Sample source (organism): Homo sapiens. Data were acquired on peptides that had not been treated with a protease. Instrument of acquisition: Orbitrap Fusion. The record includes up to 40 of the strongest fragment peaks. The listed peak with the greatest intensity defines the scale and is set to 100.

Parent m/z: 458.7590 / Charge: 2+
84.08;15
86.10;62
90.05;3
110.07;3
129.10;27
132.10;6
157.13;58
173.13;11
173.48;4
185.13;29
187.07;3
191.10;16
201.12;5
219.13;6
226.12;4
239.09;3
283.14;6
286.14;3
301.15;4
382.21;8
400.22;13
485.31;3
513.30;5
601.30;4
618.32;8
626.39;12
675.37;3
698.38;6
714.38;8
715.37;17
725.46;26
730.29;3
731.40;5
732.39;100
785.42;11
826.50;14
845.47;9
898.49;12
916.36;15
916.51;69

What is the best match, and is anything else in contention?
ALGDKVNSL (secure)

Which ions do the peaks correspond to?
84.08 -> imm K-NH3, 86.10 -> imm L/I, 132.10 -> y_1, 157.13 -> a_2, 185.13 -> b_2, 201.12 -> y_2-H2O, 219.13 -> y_2, 286.14 -> internal-LGD, 301.15 -> internal-GDK, 400.22 -> internal-GDKV, 675.37 -> y_6, 698.38 -> b_7, 714.38 -> y_7-H2O, 715.37 -> y_7-NH3, 732.39 -> y_7, 785.42 -> b_8, 845.47 -> y_8, 916.51 -> parent

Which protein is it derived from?
Spectrin alpha chain, non-erythrocytic 1 (SPTAN1, Q13813), residues 1284 to 1292.

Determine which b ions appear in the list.
b2, b7 and b8.

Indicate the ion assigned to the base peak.
Ion: y_7. m/z: 732.39. Corresponds to the last 7 residues (GDKVNSL), charge 1+.